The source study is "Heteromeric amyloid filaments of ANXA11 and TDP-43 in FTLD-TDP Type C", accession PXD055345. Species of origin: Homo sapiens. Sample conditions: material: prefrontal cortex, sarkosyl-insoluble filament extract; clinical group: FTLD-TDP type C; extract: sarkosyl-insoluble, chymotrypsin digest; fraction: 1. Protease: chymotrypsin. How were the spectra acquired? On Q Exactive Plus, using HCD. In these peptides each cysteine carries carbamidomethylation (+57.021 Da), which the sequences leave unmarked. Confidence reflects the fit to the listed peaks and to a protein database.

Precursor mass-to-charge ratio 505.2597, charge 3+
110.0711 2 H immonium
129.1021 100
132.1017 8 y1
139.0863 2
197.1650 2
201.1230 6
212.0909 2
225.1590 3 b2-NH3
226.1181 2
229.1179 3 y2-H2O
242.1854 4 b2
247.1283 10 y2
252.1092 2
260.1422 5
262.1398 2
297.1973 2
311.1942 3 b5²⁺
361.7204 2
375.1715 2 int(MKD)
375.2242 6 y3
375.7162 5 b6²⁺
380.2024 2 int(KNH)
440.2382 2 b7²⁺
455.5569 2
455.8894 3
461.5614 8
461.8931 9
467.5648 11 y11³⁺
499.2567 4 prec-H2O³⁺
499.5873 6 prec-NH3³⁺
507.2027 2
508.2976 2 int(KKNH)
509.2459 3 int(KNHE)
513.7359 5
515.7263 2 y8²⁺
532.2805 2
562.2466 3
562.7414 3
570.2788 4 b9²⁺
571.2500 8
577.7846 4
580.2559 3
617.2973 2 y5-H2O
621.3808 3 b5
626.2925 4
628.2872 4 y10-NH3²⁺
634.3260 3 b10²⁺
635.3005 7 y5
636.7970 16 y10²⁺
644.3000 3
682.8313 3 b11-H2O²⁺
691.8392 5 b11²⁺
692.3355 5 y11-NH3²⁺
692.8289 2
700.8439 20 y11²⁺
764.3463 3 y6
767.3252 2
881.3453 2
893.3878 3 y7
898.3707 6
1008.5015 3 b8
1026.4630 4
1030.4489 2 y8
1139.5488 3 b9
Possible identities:
1. LKKNHEEEMKDL [high]
Modifications: none
Monoisotopic mass: 1512.7606 Da
Backbone bonds with an ion: 10 of 11
Protein match: Keratin, type I cytoskeletal 10 (KRT10, P13645)
Position in protein: 283-294
Protein's organism: Homo sapiens
Order not shown by the fragments: K3-N4